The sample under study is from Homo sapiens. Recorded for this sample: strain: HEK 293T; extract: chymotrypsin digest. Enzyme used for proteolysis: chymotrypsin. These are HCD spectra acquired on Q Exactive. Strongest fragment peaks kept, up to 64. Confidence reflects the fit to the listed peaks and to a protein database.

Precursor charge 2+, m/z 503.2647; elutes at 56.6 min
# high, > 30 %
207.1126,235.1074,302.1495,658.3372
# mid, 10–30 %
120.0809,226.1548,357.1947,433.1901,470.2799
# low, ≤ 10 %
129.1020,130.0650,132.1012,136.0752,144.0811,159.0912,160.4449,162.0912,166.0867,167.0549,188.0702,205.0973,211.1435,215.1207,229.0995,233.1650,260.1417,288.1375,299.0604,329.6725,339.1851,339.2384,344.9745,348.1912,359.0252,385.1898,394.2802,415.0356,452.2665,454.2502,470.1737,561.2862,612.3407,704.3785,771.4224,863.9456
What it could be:
1. SFLPKMPW (confidence 0.99)
Chemical formula: C50H72N10O10S; Backbone bonds with an ion: 6 of 7; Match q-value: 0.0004; Protein: Exosome complex exonuclease RRP44 (DIS3, Q9Y2L1); Protein positions: 450-457; Protein's organism: Homo sapiens; Observed mass: 1004.515 Da
Annotated peaks: y1 at 205.10, y2 at 302.15, y3 at 433.19, y4 at 561.29, y5 at 658.34, y5(2+) at 329.67, y6 at 771.42, b2 at 235.11, b3 at 348.19, b6 at 704.38, a2 at 207.11, int(LP) at 211.14, int(PK) at 226.15, int(MP) at 229.10, int(KM) at 260.14, int(LPK) at 339.24, int(PKM) at 357.19, int(PKMP) at 454.25, int(LPKM) at 470.28, imm. F at 120.08, imm. W at 159.09